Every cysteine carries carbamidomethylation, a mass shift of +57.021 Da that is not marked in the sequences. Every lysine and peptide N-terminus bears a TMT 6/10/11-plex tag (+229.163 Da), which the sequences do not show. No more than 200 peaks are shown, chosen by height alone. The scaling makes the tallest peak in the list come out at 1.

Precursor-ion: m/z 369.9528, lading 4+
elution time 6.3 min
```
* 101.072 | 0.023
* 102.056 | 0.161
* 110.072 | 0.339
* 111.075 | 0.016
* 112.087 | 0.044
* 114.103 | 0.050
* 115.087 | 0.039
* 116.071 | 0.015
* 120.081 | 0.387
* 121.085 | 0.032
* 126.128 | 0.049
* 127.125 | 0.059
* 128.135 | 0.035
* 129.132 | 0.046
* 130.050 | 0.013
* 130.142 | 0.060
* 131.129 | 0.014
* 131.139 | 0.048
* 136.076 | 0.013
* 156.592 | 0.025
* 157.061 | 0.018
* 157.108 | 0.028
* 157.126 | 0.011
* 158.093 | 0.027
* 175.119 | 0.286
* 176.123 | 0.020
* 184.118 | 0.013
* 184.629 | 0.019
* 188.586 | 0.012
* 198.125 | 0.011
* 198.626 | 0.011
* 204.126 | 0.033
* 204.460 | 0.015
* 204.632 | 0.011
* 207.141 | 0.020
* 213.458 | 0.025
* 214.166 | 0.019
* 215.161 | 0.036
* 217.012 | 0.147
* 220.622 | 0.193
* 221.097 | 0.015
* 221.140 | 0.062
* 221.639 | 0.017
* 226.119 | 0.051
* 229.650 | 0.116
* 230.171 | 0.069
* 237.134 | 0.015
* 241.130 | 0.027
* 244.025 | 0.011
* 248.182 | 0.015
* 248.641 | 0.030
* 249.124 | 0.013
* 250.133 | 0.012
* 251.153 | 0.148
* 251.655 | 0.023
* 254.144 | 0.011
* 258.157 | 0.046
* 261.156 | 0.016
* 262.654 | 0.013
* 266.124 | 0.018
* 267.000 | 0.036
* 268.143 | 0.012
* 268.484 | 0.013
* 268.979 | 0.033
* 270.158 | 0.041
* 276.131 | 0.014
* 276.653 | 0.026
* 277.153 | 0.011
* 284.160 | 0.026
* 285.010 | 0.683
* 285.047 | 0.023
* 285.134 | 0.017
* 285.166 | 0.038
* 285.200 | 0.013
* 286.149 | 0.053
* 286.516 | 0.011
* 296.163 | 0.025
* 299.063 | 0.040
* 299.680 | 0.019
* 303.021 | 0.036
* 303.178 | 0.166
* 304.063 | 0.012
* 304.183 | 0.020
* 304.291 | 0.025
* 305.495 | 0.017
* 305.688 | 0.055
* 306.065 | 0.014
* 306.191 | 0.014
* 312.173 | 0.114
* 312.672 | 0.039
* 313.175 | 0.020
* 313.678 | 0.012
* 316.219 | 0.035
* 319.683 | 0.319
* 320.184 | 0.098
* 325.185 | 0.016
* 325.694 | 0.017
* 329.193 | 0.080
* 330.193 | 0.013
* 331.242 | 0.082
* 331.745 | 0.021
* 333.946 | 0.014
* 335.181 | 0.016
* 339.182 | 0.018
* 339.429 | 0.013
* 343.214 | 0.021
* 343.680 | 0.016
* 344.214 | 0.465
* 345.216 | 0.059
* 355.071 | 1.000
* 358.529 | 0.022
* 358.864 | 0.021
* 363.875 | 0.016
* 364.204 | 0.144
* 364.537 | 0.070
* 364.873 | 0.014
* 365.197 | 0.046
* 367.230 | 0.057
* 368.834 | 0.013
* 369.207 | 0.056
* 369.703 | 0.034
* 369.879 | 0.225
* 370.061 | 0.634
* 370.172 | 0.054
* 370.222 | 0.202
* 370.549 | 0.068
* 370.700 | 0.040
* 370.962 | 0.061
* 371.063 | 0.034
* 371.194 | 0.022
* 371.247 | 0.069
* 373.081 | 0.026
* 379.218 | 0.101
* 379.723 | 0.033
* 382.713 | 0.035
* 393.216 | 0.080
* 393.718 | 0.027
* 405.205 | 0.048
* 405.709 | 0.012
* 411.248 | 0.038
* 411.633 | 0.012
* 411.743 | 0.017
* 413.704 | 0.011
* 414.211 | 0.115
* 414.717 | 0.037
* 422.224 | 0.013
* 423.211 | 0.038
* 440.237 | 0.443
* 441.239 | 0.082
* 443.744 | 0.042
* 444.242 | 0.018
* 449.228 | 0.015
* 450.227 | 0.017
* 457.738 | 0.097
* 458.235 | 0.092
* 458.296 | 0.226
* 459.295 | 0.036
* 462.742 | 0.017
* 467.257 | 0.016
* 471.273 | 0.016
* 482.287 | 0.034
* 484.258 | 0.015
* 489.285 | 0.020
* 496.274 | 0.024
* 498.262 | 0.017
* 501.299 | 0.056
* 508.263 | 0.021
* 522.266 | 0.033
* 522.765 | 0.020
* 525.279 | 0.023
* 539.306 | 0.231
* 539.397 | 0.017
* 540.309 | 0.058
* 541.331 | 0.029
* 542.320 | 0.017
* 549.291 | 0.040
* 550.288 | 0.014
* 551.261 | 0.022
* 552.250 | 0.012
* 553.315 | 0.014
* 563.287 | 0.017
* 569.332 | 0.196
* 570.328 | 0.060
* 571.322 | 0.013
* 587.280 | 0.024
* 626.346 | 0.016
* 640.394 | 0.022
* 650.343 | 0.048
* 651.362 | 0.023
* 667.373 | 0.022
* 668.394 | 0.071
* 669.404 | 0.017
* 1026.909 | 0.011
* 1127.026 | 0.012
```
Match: SATHNSPAAVHR - 90%
Calculated mass: 1475.7796 Da
Explained intensity: 14%
Backbone bonds with an ion: 8 of 11
Source protein: Protein cordon-bleu (Cobl, D3ZUI5)
Species: Rattus norvegicus
Residues whose order the peaks leave open: S1-T3, N5-S6
Fragment annotation: [(110.072, "Imm-H"), (111.075, "Imm-H isotope"), (112.087, "Imm-R-NH3"), (126.128, "tag reporter"), (127.125, "tag reporter"), (128.135, "tag reporter"), (129.132, "tag reporter"), (130.142, "tag reporter"), (131.139, "tag reporter"), (156.592, "y2++"), (157.108, "y1-H2O"), (158.093, "y1-NH3"), (175.119, "y1"), (176.123, "y1 isotope"), (230.171, "tag ion"), (312.173, "y2"), (313.175, "y2 isotope"), (325.694, "y6++"), (405.205, "b6-H2O++"), (405.709, "b6-H2O++ isotope"), (411.248, "y3"), (414.211, "b6++"), (414.717, "b6++ isotope"), (462.742, "b7++"), (471.273, "b3-H2O"), (482.287, "y4"), (489.285, "b3"), (498.262, "b8++"), (553.315, "y5"), (626.346, "b4")]

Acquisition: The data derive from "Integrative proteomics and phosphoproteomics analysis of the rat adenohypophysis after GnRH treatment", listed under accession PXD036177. The sample under study is from Rattus norvegicus. Recorded for this sample: material: adenohypophysis; multiplexed conditions: negative control and GnRH (gonadorelin) treated. Protease: trypsin. Setup: Q Exactive HF, HCD.